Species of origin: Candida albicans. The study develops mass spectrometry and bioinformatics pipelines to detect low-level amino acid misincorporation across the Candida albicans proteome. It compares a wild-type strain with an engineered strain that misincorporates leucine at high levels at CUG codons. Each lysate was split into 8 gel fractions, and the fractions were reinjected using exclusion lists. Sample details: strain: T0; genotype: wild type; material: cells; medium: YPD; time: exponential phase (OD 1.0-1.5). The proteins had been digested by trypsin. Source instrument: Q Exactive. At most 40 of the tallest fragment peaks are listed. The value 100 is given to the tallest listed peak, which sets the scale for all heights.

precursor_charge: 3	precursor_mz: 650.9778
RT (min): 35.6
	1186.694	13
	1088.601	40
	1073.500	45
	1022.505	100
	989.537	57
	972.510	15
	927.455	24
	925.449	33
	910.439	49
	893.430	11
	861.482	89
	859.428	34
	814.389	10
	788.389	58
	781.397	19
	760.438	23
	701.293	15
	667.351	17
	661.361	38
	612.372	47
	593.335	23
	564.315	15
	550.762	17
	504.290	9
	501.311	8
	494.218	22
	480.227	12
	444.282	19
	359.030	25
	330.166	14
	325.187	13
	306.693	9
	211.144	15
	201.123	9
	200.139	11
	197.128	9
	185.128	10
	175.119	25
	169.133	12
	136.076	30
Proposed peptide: AKSTIDDFYENYNSKR
Match probability: 99%
Other possibilities: none
Modified residues: none; Molecular formula: C85H127N23O30; Monoisotopic mass: 1949.9119 Da; Mass error: -0.2 ppm; Intensity explained: 22%; Backbone bonds with an ion: 8 of 15; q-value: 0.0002; Protein: Clathrin light chain (CLC1, Q5AMQ2); Protein positions: 137-152; Taxon: Candida albicans; Neutral mass: 1949.912 Da
Annotated peaks:
y1	175.119
y4	504.290
y5	667.351
y6	781.397
y7	910.439
y8	1073.500
b2	200.139
b5	501.311
internal TID	330.166
immonium Y	136.076
Probable second peptide in the scan: IPVQTVSISAQR/2 at m/z 649.88, with b2 211.144, y6 661.361, y8 861.482, y9 989.537, y10 1088.601